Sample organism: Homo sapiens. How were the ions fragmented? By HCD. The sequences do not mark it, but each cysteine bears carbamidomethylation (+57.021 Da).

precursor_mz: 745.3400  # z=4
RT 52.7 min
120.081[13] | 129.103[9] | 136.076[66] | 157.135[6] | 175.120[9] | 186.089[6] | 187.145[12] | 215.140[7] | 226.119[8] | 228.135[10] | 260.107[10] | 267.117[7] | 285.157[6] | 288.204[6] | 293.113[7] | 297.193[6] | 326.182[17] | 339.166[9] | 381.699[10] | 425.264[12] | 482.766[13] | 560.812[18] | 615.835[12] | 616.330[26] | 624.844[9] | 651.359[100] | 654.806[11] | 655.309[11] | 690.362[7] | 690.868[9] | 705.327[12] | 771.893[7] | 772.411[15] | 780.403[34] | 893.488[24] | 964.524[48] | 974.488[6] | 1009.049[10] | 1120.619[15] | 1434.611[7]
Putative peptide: YCTFQNGLCYEYMQGVALEPEHIR (90%)
Chemical formula: C131H192N34O40S3; Monoisotopic mass: 2977.3197 Da; Bond coverage: 11 of 23; From protein: Ethanolamine kinase 2 (ETNK2, Q9NVF9); Measured neutral mass: 2977.331 Da
Assigned peaks:
120.081[13] <imm. F> | 129.103[9] <unassigned> | 136.076[66] <imm. Y> | 157.135[6] <unassigned> | 175.120[9] <y1> | 186.089[6] <int QG> | 187.145[12] <unassigned> | 215.140[7] <unassigned> | 226.119[8] <unassigned> | 228.135[10] <int GVA> | 260.107[10] <int MQ> | 267.117[7] <unassigned> | 285.157[6] <int NGL> | 288.204[6] <y2> | 293.113[7] <int YE> | 297.193[6] <unassigned> | 326.182[17] <y5^2> | 339.166[9] <unassigned> | 381.699[10] <y6-18^2> | 425.264[12] <y3> | 482.766[13] <y8^2> | 560.812[18] <y10^2> | 615.835[12] <y11-18^2> | 616.330[26] <y11-17^2> | 624.844[9] <y11^2> | 651.359[100] <y5> | 654.806[11] <unassigned> | 655.309[11] <unassigned> | 690.362[7] <y12^2> | 690.868[9] <y12^2+i> | 705.327[12] <unassigned> | 771.893[7] <y13^2> | 772.411[15] <unassigned> | 780.403[34] <y6> | 893.488[24] <y7> | 964.524[48] <y8> | 974.488[6] <unassigned> | 1009.049[10] <unassigned> | 1120.619[15] <y10> | 1434.611[7] <unassigned>